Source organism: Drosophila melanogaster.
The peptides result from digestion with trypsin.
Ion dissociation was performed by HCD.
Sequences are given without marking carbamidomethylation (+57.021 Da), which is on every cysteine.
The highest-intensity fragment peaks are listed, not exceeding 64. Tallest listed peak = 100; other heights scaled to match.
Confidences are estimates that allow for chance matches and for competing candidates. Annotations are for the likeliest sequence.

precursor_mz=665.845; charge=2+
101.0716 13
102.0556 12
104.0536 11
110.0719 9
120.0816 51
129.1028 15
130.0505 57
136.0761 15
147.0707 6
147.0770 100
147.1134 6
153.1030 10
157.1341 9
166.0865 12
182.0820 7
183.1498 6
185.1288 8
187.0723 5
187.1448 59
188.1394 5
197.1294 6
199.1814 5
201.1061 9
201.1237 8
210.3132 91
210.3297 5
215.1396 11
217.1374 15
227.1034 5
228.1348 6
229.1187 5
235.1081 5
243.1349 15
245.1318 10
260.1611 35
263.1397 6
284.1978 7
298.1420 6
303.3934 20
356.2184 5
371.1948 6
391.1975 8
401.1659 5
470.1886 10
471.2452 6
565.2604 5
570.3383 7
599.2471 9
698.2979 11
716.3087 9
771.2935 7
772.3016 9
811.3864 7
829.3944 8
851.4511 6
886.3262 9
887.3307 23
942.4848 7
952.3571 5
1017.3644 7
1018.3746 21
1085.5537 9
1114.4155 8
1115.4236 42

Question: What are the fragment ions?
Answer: 101.0716 is imm. Q, 102.0556 is a1, 130.0505 is y1-NH3, 147.0770 is y1, 187.0723 is b2, 243.1349 is y2-NH3, 260.1611 is y2, 356.2184 is LLE internal, 371.1948 is y3-H2O, 401.1659 is b4, 470.1886 is b5-H2O, 471.2452 is DLLE internal, 698.2979 is b7-H2O, 716.3087 is b7, 811.3864 is b8-H2O, 829.3944 is b8, 942.4848 is b9

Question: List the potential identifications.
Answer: EGVDSLDLLELQ, secure

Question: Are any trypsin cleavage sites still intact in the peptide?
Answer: No site was missed.